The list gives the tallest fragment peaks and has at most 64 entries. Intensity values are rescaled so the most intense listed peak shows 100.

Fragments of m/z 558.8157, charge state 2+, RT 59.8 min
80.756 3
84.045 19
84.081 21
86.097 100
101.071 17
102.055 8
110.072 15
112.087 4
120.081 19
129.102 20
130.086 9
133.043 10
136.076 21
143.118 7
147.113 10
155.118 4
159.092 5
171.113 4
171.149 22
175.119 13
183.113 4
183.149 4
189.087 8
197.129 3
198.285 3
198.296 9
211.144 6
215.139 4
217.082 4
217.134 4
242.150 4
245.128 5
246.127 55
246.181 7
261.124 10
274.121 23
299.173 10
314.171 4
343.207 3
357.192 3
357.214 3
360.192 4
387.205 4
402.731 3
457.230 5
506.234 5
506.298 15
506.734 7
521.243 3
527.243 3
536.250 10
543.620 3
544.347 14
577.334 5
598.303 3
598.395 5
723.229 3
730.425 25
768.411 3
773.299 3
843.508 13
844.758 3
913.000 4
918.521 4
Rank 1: C(cam)LIWGLQVK
Confidence: confident
PTMs: carbamidomethylation on C1; Calculated mass: 1115.6161 Da; Precursor error: +0.6 ppm; Intensity explained: 58%; Cleavages seen: 5 of 8; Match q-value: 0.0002; Protein match: ATP citrate synthase (A0A5K4FAY3); Taxon: Schistosoma mansoni; Precursor neutral mass: 1115.617 Da
Peak assignments: 84.045 (immonium Q-NH3) | 84.081 (immonium K-NH3) | 86.097 (immonium L/I) | 101.071 (immonium Q) | 129.102 (y1-H2O) | 130.086 (y1-NH3) | 133.043 (a1) | 143.118 (internal GL-CO) | 147.113 (y1) | 159.092 (immonium W) | 171.113 (internal GL) | 242.150 (internal LQ) | 246.127 (a2) | 246.181 (y2) | 274.121 (b2) | 299.173 (internal GLQ) | 357.192 (internal IWG) | 357.214 (y3-NH3) | 387.205 (b3) | 544.347 (y5) | 730.425 (y6) | 843.508 (y7)

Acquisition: The specimen is from Schistosoma mansoni. The protease used was trypsin.